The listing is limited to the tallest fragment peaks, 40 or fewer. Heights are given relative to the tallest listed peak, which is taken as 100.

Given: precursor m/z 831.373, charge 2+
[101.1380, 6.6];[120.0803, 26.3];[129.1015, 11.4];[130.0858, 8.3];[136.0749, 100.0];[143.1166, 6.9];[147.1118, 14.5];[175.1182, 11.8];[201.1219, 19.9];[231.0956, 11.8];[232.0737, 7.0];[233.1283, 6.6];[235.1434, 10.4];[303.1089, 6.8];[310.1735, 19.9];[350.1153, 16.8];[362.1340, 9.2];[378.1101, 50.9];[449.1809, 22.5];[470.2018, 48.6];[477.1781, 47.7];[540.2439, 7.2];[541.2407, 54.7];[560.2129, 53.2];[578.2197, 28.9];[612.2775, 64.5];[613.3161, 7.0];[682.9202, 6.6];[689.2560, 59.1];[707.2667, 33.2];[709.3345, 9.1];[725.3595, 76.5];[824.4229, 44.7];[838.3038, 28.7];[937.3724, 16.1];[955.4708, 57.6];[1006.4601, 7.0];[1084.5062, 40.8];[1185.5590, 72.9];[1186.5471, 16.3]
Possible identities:
* C(pyrocam)AYVTEMVLAAC(cam)YK (prob. 70%)
Precursor neutral mass: 1660.731 Da
Interpreted peaks: 136.0749 -> immonium Y, 725.3595 -> y_6, 1185.5590 -> y_10, 612.2775 -> y_5, 689.2560 -> b_6-H2O, 955.4708 -> y_8, 541.2407 -> y_4, 560.2129 -> b_5-H2O, 378.1101 -> b_3, 470.2018 -> y_3, 477.1781 -> b_4, 824.4229 -> y_7, 1084.5062 -> y_9, 707.2667 -> b_6, 578.2197 -> b_5, 838.3038 -> b_7, 449.1809 -> a_4, 201.1219 -> VT internal, 310.1735 -> y_2, 350.1153 -> a_3, 937.3724 -> b_8, 147.1118 -> y_1, 231.0956 -> TE internal, 129.1015 -> y_1-H2O, 362.1340 -> TEM internal, 130.0858 -> y_1-NH3, 232.0737 -> AC(cam) internal, 303.1089 -> AAC(cam) internal

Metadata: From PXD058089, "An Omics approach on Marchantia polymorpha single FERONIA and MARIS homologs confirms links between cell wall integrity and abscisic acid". The biological source of the sample is Marchantia polymorpha. Sample details: run type: fraction series; material: thallus with rhizoids; pooled conditions: Tak-1, Tak-2, Mpfer-1, Mpmri-1; extract: strong cation exchange fractionation; fraction: SCX fraction 6. Proteins were cut into peptides with trypsin. The instrument in this experiment was Q Exactive Plus; ions were fragmented by HCD.